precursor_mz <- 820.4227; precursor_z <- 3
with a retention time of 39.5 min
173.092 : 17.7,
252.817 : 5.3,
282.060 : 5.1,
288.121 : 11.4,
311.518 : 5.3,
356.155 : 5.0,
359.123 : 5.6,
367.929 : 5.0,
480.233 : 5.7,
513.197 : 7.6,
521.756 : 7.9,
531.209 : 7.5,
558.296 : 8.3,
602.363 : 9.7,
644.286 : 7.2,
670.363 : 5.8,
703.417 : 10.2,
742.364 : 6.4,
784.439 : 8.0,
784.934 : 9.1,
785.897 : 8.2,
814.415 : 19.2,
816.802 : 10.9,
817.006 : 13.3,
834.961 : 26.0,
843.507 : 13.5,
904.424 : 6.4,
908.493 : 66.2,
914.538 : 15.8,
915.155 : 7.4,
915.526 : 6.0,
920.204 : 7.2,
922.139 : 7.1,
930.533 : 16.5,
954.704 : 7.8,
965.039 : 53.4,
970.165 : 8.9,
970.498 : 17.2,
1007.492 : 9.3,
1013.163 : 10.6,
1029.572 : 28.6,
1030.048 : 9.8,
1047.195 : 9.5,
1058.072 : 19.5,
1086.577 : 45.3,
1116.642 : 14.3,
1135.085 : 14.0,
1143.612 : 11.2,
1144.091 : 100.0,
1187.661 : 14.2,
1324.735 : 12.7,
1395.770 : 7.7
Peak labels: 602.363 is y6, 703.417 is y7, 930.533 is y9, 1116.642 is y11, 1187.661 is y12, 1324.735 is y13, 1395.770 is y14, 784.439 is y16²⁺, 834.961 is y17²⁺, 908.493 is y18²⁺, 965.039 is y19²⁺, 1029.572 is y20²⁺, 1058.072 is y21²⁺, 1086.577 is y22²⁺, 1144.091 is y23²⁺, 173.092 is b2, 288.121 is b3, 531.209 is b6, 644.286 is b7, 1135.085 is y23-H2O²⁺, 513.197 is b6-H2O, 814.415 is precursor-H2O³⁺, 359.123 is int. DGGQ[+0.9840], 784.934 is y16²⁺ isotope
Candidate: TADGGQ[+0.9840]IFTTAAHASVNLTGLSVAR
Conf.: almost certain, 98%
Alternative assignments: none in contention
Elemental formula: C105H171N31O37
Theoretical neutral mass: 2458.2452 Da
Share of listed intensity explained: 69%
Bonds covered: 15 of 24
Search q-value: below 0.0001
Source protein: Ycf48-like protein (hcf1363, A0A0D8FRF0)
Location: 96-120
Taxon: Ferrimicrobium acidiphilum
Observed mass: 2458.246 Da
Order taken from the database: T1-A2, T10-A11, S15-V16, N17-L18, G20-R25

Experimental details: The material is from Ferrimicrobium acidiphilum DSM 19497. The sample: strain: DSM 19497; material: cells. The enzyme used for digestion was trypsin. Run on Orbitrap Fusion, fragmented with HCD.